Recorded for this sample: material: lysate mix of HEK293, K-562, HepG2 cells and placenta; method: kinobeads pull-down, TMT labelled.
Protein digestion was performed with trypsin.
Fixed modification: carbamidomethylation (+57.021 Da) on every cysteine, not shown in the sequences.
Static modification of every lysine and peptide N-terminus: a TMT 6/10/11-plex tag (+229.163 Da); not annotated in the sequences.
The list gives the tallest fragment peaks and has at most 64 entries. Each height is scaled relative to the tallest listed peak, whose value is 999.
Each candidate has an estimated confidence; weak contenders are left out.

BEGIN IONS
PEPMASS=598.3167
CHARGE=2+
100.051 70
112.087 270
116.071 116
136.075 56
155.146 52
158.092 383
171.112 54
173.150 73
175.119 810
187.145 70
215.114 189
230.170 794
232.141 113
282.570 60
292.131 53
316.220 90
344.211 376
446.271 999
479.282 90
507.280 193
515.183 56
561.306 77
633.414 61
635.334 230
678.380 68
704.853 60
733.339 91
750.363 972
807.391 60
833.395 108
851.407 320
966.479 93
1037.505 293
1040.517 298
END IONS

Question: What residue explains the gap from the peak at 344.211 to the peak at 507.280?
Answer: The gap amounts to 163.069; the matching residue is tyrosine (Y) at residue mass 163.063.

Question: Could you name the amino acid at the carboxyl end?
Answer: Arginine, written R.

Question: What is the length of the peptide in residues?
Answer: 8 residues.

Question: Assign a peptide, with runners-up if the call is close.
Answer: NYQDTIGR
Probability: 99%

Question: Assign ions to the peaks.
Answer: 446.271 y4+; 750.363 b4+; 175.119 y1+; 230.170 cleaved tag; 158.092 y1-NH3+; 344.211 b1+; 851.407 b5+; 112.087 immonium R-NH3; 635.334 b3+; 507.280 b2+; 215.114 y2-NH3+; 232.141 y2+; 833.395 b5-H2O+; 733.339 b4-NH3+; 479.282 a2+; 316.220 a1+; 561.306 y5+; 136.075 immonium Y; 171.112 int. IG; 292.131 int. YQ

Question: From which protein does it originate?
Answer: Vimentin (VIM, P08670), residues 357 to 364.

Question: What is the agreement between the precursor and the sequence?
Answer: Against the calculated m/z of 598.3171, the error is -0.6 ppm.